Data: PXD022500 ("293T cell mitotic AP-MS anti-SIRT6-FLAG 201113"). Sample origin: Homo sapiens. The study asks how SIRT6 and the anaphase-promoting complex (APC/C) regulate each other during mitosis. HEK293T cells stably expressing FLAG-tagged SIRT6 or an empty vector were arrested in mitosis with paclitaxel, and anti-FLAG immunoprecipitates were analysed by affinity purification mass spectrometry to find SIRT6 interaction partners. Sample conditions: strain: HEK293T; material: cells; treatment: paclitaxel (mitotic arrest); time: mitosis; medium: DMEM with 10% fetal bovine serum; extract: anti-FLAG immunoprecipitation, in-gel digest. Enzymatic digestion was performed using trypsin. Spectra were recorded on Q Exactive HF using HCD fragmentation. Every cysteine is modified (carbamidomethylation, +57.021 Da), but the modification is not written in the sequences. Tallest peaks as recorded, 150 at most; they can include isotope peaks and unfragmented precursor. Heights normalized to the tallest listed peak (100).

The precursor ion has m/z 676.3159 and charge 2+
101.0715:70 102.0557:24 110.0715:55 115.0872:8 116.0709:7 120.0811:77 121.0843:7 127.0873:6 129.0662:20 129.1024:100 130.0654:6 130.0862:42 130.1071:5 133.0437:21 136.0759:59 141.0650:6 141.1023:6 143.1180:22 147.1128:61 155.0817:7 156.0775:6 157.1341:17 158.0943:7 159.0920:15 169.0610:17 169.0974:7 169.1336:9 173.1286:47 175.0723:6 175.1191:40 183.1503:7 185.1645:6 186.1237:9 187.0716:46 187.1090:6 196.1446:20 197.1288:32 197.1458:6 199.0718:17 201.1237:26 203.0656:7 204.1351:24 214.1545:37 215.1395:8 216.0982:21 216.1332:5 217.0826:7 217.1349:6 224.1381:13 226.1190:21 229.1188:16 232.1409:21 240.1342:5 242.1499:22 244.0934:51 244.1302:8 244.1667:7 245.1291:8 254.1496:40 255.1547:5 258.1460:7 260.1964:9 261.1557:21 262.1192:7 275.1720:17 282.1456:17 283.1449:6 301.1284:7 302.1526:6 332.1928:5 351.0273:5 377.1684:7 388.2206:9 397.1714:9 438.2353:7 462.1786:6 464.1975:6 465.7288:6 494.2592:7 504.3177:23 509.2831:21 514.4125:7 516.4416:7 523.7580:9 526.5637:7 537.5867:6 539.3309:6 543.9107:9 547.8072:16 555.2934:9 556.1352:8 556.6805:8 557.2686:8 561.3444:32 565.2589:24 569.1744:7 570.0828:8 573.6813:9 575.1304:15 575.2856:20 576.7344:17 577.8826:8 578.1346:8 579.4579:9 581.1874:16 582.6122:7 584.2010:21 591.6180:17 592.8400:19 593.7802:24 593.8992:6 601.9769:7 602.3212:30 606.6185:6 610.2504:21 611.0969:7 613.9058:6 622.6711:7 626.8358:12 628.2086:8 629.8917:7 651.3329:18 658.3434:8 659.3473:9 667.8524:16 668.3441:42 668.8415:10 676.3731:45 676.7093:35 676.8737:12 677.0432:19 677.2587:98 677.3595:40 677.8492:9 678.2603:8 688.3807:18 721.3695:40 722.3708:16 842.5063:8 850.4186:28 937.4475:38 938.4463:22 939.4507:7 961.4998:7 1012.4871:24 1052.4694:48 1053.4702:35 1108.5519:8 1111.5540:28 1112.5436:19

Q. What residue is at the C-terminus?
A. It is lysine (K).

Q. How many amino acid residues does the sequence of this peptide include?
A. It contains 12 residues.

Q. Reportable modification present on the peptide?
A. No, there is none to report.

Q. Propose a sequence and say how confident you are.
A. EGIDSECGPFIK
How sure: confident, 99%
Also possible: nothing close

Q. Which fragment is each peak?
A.
y1-H2O	129.1024
imm(F)	120.0811
y1	147.1128
y9	1052.4694
b2	187.0716
y1-NH3	130.0862
y6	721.3695
y8	937.4475
y9 13C	1053.4702
y5	561.3444
y7	850.4186
a1	102.0557
y4	504.3177
y8 13C	938.4463
imm(C(cam))	133.0437
b3-H2O	282.1456
b2-H2O	169.0610
y6 13C	722.3708
y2	260.1964
b4-H2O	397.1714
y8 13C2	939.4507
imm(F) 13C	121.0843
int. CGPF	462.1786
y1-H2O 13C	130.1071

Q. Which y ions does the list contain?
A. y1, y2, y4, y5, y6, y7, y8 and y9.